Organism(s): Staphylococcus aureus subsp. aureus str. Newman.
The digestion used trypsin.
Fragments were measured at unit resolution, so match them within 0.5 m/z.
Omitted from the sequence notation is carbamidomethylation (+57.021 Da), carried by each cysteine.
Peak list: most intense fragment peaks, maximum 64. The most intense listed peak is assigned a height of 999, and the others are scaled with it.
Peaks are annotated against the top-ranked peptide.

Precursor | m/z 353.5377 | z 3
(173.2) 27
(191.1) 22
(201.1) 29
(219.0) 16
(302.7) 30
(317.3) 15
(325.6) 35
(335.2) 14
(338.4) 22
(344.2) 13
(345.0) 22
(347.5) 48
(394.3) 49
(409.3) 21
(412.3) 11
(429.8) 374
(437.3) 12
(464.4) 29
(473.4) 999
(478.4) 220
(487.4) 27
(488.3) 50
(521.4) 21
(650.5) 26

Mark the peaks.
y3 at 317.3; y5 at 487.4; y6 at 650.5; y7^2 at 394.3; y8^2 at 429.8; y9^2 at 473.4; b2 at 201.1; b4 at 409.3; y9-18^2 at 464.4; a2 at 173.2

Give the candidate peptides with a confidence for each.
LSAHYGLGLK, probability 99%

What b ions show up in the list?
b2 and b4.